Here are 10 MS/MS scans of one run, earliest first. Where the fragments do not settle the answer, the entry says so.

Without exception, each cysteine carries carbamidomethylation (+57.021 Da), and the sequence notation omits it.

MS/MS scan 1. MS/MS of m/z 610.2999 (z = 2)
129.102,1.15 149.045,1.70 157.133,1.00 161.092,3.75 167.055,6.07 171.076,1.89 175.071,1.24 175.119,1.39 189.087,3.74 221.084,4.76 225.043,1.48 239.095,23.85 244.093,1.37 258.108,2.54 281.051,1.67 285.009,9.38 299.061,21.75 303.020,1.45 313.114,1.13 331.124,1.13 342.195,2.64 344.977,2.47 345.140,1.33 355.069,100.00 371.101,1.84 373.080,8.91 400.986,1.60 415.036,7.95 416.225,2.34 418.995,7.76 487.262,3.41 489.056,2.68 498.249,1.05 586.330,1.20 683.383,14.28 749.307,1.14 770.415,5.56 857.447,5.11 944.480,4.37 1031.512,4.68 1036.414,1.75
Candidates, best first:
#1 TSSSSSPVAGSPR (prob. 99%)
Labelled peaks:
a2: 161.092
b2-18: 171.076
y1: 175.119
b2: 189.087
b3-18: 258.108
y7^2: 342.195
b4-18: 345.140
y4: 416.225
y5: 487.262
y6: 586.330
y7: 683.383
y8: 770.415
y9: 857.447
y10: 944.480
y11: 1031.512

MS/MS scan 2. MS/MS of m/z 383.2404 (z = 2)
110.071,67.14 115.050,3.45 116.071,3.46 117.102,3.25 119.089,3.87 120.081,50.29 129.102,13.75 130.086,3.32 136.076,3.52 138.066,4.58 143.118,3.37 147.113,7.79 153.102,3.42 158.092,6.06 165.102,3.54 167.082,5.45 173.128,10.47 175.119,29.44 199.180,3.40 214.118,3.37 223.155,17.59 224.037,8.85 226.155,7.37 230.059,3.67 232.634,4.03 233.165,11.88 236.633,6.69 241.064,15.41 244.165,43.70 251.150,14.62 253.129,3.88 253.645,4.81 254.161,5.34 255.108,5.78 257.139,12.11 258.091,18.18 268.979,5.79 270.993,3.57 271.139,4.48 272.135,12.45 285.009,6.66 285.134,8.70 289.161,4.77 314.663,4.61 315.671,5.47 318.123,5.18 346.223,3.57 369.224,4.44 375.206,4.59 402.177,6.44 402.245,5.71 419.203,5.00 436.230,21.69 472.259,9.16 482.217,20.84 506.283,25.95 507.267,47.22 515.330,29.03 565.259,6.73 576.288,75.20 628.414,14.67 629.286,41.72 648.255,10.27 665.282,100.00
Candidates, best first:
#1 HLIAVGR (prob. 95%)
Labelled peaks:
immonium H: 110.071
y1-17: 158.092
y1: 175.119
a2: 223.155
b2: 251.150
b3-18: 346.223
y4: 402.245
y5: 515.330
y6: 628.414

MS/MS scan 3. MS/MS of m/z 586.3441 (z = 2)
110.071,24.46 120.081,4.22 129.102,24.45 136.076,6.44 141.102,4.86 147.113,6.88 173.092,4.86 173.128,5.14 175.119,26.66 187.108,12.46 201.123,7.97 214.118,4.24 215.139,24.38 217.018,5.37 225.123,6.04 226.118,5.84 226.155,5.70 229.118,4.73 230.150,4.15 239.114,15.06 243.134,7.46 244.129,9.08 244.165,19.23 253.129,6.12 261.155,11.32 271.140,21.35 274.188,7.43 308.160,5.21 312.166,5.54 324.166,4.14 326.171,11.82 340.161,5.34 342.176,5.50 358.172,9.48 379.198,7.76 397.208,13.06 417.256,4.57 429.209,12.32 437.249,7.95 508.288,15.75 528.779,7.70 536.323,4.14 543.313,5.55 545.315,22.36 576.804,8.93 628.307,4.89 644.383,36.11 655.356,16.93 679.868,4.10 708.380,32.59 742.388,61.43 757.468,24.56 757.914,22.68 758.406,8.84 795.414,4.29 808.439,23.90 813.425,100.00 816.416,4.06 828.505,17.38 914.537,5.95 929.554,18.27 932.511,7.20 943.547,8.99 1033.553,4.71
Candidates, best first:
#1 ELTALVQK[GG]R (prob. 99%)
Labelled peaks:
y1: 175.119
a2: 215.139
b2-18: 225.123
b2: 243.134
b3-18: 326.171
b4-18: 397.208
y2: 417.256
y3: 545.315
y4: 644.383
y5: 757.468
y6: 828.505
y7: 929.554
Likely also present: HTLFEPTTPK, 2+, precursor 585.81. Ions: y1 147.113, b2 239.114, y2 244.165, y5 543.313, b5 628.307, y8 932.511, y9 1033.553

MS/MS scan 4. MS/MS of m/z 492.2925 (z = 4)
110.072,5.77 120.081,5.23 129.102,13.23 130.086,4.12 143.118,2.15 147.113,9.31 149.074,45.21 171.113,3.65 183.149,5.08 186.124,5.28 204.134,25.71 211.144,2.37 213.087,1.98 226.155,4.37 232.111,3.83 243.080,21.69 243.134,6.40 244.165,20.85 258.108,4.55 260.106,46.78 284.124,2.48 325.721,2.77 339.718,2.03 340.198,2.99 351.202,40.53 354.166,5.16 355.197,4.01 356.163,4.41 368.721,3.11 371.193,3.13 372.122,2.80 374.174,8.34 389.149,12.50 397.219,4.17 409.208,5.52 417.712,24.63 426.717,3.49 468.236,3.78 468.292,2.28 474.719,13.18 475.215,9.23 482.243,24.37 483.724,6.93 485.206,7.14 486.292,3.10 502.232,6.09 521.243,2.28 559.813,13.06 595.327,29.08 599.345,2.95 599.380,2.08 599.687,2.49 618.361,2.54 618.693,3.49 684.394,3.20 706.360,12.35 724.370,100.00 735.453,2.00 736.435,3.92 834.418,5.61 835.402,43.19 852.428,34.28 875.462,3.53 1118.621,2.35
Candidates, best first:
#1 LGPK[GG]KPLPDAVHILEPK (prob. 50%)
#2 LGPKK[GG]PLPDAVHILEPK (prob. 35%)
The fragments leave the site open.
Labelled peaks (top candidate):
immonium H: 110.072
y1-18: 129.102
y1-17: 130.086
a2: 143.118
y1: 147.113
b2: 171.113
y2-18: 226.155
y2: 244.165
y3-18: 355.197
y6^2: 368.721
y4: 486.292
y10^2: 559.813
y5: 599.380
y16^3: 618.361
y16^3 13C: 618.693
b12^2: 684.394
b6: 735.453
y6: 736.435
y10: 1118.621
Likely also present: MQELMFGK, 2+, precursor 492.24. Ions: y2 204.134, b2 260.106, y3 351.202, b3 389.149, y4 482.243, b4 502.232, y5 595.327, y6 724.370, y7 852.428

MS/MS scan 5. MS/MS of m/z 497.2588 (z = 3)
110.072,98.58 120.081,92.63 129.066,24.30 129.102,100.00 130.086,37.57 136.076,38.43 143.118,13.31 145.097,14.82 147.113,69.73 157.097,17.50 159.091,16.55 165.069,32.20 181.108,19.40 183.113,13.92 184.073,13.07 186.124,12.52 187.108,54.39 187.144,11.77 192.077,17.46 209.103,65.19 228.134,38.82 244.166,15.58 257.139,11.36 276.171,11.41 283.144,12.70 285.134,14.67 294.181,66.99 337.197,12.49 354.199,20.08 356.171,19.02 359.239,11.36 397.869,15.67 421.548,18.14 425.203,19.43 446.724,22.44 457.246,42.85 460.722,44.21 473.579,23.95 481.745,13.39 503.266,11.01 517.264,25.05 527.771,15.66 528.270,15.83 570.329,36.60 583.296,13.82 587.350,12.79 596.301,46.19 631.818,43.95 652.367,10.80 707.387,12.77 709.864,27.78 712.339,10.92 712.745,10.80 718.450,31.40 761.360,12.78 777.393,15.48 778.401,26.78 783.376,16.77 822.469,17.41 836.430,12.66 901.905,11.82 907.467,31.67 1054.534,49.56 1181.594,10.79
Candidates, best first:
#1 AGVAHFAEHLYFK (prob. 99%)
Labelled peaks:
immonium H: 110.072
immonium F: 120.081
b2: 129.066
y1-18: 129.102
y1-17: 130.086
immonium Y: 136.076
y1: 147.113
internal GV: 157.097
internal AH-28: 181.108
internal AH: 209.103
b3: 228.134
internal HF-28: 257.139
y2-18: 276.171
internal HF: 285.134
y2: 294.181
y5^2: 354.199
internal AHF: 356.171
y10^3: 421.548
y3: 457.246
b9^2: 460.722
y12^3: 473.579
b10^2: 517.264
y8^2: 527.771
y8^2 13C: 528.270
y4: 570.329
b6: 583.296
y9^2: 596.301
y10^2: 631.818
y5: 707.387
y12^2: 709.864
b8: 783.376
y6: 836.430
y7: 907.467
y8: 1054.534

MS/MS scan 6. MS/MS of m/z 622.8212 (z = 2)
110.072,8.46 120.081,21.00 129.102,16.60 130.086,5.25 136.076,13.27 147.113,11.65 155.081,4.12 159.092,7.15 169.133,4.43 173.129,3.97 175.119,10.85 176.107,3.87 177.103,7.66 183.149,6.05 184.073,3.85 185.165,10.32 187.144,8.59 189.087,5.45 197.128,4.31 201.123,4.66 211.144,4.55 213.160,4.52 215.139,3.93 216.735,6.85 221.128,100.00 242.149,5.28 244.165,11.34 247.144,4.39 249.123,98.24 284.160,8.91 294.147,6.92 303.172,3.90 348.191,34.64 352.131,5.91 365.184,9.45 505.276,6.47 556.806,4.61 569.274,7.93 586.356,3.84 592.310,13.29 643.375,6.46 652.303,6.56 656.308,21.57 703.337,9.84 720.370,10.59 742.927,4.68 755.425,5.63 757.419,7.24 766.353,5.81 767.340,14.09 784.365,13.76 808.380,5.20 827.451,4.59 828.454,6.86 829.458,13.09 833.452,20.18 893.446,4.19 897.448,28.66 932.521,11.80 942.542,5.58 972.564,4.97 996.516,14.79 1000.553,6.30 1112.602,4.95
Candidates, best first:
#1 TFVIQSGFAM[Oxidation]K (prob. 99%)
Labelled peaks:
immonium F: 120.081
y1-18: 129.102
y1-17: 130.086
y1: 147.113
internal VI-28: 185.165
internal VI: 213.160
a2: 221.128
internal IQ: 242.149
internal FV: 247.144
b2: 249.123
y2: 294.147
b3: 348.191
y3: 365.184
y5-64: 505.276
y5: 569.274
y6-64: 592.310
y6: 656.308
y7-64: 720.370
y7-18: 766.353
y7-17: 767.340
y7: 784.365
y8-64: 833.452
y8: 897.448
y9-64: 932.521
y9: 996.516

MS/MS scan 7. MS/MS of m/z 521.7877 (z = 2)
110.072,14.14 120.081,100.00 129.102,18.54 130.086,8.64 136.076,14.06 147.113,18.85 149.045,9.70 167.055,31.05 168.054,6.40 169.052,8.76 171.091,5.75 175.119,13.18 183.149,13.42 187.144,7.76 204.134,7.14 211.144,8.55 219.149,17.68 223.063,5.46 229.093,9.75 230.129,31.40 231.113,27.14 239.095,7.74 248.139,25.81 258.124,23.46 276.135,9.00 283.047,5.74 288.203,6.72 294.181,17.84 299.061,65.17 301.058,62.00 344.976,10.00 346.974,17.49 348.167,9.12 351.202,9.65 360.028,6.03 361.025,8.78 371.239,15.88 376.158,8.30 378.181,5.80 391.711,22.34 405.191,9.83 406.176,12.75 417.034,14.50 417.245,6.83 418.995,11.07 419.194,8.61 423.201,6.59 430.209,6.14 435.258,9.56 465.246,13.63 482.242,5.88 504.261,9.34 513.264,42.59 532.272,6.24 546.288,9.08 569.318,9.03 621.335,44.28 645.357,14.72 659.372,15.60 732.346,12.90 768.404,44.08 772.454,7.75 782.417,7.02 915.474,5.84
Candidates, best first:
#1 LFHLDELR (prob. 99%)
Labelled peaks:
immonium H: 110.072
immonium F: 120.081
y1: 175.119
y4-17^2: 258.124
y2: 288.203
y6^2: 391.711
y3: 417.245
y7^2: 465.246
y4: 532.272
y5: 645.357
y6: 782.417
Likely also present: QFFVGGNFK, 2+, precursor 522.27. Ions: y1 147.113, b2 276.135, y2 294.181, b3 423.201, y6 621.335, y7 768.404, y8 915.474

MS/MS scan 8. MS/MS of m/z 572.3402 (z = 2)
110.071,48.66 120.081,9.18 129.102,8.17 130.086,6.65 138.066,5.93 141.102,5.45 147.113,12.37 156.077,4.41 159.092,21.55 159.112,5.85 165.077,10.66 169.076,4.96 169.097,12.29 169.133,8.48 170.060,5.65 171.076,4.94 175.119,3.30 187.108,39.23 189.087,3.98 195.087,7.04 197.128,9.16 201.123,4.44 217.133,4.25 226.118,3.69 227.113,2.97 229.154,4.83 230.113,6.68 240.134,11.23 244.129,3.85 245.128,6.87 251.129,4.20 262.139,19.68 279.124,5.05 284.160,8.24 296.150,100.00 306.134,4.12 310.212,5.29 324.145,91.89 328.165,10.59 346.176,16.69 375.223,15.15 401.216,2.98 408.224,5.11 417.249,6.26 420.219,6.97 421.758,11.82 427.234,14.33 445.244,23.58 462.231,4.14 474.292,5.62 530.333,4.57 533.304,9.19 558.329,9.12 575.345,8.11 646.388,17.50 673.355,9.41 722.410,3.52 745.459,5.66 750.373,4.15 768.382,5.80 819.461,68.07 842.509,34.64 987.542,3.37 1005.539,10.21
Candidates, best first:
#1 STLPVLLSASR (prob. 90%)
Labelled peaks:
b2-18: 171.076
y1: 175.119
b2: 189.087
b3-18: 284.160
y4: 420.219
y8^2: 421.758
y5: 533.304
y6: 646.388
y7: 745.459
y8: 842.509
Likely also present: HWPFTVIDK, 2+, precursor 571.80. Ions: y1 147.113, y2 262.139, b2 324.145, y3 375.223, y4 474.292, y6 722.410, b6 768.382, y7 819.461, y8 1005.539

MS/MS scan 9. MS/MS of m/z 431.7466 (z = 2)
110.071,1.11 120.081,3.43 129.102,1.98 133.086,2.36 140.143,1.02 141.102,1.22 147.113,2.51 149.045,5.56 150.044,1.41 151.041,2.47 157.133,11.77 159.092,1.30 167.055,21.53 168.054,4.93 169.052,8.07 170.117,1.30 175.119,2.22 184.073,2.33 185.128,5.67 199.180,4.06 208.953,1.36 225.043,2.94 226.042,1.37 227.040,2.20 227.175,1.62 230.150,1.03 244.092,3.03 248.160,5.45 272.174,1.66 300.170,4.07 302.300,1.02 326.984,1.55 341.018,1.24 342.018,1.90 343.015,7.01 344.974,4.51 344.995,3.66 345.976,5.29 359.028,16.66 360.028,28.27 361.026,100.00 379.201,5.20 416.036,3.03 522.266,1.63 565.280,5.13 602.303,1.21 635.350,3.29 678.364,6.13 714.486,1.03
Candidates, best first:
#1 ALLWMTK (prob. 90%)
Labelled peaks:
y1-18: 129.102
y1: 147.113
a2: 157.133
immonium W: 159.092
b2: 185.128
y2-18: 230.150
y2: 248.160
y3: 379.201
y4: 565.280
y5: 678.364

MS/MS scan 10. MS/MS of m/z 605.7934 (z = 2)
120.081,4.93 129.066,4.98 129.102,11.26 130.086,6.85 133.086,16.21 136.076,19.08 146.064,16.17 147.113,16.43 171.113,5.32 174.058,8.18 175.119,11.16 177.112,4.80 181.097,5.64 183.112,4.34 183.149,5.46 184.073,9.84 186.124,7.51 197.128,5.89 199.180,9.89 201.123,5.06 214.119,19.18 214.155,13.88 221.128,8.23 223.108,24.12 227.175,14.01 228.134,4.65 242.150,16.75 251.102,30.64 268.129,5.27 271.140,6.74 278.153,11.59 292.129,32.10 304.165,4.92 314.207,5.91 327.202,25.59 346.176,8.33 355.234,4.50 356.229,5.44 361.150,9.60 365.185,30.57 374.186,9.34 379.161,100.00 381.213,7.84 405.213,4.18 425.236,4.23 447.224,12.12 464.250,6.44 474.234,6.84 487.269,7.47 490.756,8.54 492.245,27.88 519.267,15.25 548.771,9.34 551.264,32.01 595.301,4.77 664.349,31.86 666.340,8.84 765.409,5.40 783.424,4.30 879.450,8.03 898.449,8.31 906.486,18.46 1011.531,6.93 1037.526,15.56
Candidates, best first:
#1 [Acetyl]-MMK[GG]IWSMK (prob. 99%)
Labelled peaks:
y1-18: 129.102
y1-17: 130.086
a1: 146.064
y1: 147.113
b1: 174.058
y2: 278.153
y3: 365.185
internal MK[GG]I: 487.269
y7^2: 519.267
y4: 551.264
y5: 664.349
y6: 906.486
y7: 1037.526

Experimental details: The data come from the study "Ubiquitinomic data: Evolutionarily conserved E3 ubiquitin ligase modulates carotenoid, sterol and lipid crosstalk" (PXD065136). The sample derives from Phaffia rhodozyma. Recorded for this sample: strain: CBS 6938; material: cells; time: 12 h culture; extract: K-ε-GG ubiquitin remnant peptide enrichment. The protein sample was treated with trypsin for digestion. How were the spectra acquired? On Q Exactive HF-X, using HCD.